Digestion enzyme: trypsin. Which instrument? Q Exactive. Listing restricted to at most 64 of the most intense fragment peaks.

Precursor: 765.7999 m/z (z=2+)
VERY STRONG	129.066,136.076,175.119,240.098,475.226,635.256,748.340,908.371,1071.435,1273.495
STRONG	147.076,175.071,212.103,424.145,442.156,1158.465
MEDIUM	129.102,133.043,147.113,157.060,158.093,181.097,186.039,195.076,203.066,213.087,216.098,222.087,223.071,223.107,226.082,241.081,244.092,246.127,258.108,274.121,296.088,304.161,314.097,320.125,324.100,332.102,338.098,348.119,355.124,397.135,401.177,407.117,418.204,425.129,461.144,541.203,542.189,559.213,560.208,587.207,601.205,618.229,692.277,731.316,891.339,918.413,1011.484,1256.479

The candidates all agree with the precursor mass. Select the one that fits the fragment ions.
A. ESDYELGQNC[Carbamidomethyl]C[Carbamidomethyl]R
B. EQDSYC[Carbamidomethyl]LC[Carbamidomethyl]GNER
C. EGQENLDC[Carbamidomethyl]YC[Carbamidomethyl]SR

EQDSYC[Carbamidomethyl]LC[Carbamidomethyl]GNER (B). Matching b and y ions: 1 for A, 11 for B and 1 for C.

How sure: 99%
Annotated peaks:
imm C(cam)	133.043
imm Y	136.076
y1-NH3	158.093
internal DS-CO	175.071
y1	175.119
internal DS	203.066
internal QD-CO	216.098
b2-H2O	240.098
b2-NH3	241.081
internal QD	244.092
internal C[Carbamidomethyl]L-CO	246.127
b2	258.108
internal C[Carbamidomethyl]L	274.121
y2	304.161
internal YC[Carbamidomethyl]	324.100
internal C[Carbamidomethyl]GN	332.102
b3-H2O	355.124
y3-NH3	401.177
y3	418.204
b4-H2O	442.156
internal C[Carbamidomethyl]GNE	461.144
y4	475.226
y5-NH3	618.229
y5	635.256
y11-H2O²⁺	692.277
y6-NH3	731.316
y6	748.340
y7-NH3	891.339
y7	908.371
y8	1071.435
y9	1158.465
y10	1273.495